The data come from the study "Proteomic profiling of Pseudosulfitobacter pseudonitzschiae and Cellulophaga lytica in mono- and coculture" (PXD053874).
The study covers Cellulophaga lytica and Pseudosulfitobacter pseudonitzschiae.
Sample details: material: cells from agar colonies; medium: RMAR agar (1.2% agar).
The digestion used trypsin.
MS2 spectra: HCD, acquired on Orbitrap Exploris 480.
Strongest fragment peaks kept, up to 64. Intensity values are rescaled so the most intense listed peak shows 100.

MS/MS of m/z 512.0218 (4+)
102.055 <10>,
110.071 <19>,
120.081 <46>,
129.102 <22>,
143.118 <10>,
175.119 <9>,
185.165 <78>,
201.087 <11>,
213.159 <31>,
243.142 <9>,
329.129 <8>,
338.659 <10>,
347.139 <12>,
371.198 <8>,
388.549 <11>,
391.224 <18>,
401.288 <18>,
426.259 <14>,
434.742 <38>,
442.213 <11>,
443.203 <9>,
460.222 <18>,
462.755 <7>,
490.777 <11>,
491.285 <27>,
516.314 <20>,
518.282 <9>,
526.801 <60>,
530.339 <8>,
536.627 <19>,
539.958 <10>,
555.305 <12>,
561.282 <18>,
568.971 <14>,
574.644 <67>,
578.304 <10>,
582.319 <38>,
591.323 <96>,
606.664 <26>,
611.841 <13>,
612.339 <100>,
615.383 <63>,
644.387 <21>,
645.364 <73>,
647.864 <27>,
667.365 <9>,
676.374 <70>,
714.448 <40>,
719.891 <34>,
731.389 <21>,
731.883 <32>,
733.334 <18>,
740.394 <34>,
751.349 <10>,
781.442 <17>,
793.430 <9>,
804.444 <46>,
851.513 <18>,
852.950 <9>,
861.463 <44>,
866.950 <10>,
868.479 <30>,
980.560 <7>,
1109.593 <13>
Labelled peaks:
ion	m/z
y4	530.339
y5	644.387
y6	781.442
y6^2+	391.224
y7	868.479
y7^2+	434.742
y8^2+	491.285
y9^2+	526.801
y10^2+	591.323
y11^2+	647.864
y12^2+	676.374
y13^2+	719.891
y14^2+	793.430
b3	347.139
b4	460.222
b7	751.349
y1-H2O	129.102
y9-NH3^2+	518.282
y10-H2O^2+	582.319
y12-H2O^2+	667.365
b3-H2O	329.129
b4-H2O	442.213
b4-NH3	443.203
b7-H2O	733.334
internal EA	201.087
Imm-E	102.055
Imm-H	110.071
Imm-F	120.081
Hits: {"QSMLFSGLEAISHNINRK": "99%"}
Modifications: none
Calculated mass: 2044.0524 Da
Matched intensity: 43%
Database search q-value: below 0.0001
Order taken from the database: Q1-M3, I15-K18
Likely interfering peptide: IVINKQELEEHVVDLLR, charge 4, m/z 512.55; its peaks: y1 175.119, b2 213.159, y3 401.288, y4 516.314, y5 615.383, y6 714.448, y7 851.513, y9 1109.593